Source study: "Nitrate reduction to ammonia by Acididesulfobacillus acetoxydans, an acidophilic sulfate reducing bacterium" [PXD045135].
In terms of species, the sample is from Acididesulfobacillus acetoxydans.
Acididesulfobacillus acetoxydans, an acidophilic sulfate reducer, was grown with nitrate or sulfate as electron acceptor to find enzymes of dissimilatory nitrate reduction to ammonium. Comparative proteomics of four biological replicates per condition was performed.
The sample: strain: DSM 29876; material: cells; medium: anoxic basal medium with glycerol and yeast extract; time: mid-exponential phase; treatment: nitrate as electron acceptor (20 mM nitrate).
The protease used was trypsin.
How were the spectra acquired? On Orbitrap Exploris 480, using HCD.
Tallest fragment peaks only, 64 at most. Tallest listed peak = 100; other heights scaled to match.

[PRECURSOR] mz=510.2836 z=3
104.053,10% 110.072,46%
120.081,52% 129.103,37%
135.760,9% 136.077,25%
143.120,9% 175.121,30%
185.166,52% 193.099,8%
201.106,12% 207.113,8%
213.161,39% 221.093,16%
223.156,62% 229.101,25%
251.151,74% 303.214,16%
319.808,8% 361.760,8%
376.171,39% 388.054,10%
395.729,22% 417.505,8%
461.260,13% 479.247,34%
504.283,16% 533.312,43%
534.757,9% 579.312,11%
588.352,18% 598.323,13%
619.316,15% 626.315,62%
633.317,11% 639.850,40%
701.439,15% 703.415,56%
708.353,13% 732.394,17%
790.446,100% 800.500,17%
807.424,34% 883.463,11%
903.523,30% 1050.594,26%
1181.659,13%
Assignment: HLPMFLSGLTEKR - confident, 99%
Error: +3.8 ppm
Matched intensity: 67%
Bond coverage: 10 of 12
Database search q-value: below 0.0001
From protein: Lactate utilization protein B (DEACI_1652, A0A8S0W7P8)
Taxon: Acididesulfobacillus acetoxydans
Order not shown by the fragments: H1-L2, T10-E11
Peaks accounted for: 175.12 [y1]; 303.21 [y2]; 533.31 [y4]; 703.42 [y6]; 790.45 [y7]; 395.73 [y7^2]; 903.52 [y8]; 1050.59 [y9]; 1181.66 [y10]; 639.85 [y11^2]; 251.15 [b2]; 479.25 [b4]; 626.32 [b5]; 883.46 [b8]; 223.16 [a2]; 598.32 [a5]; 504.28 [precursor-H2O^3]; 201.11 [int PM-CO]; 229.10 [int PM]; 376.17 [int PMF]; 104.05 [M immonium]; 110.07 [H immonium]; 120.08 [F immonium]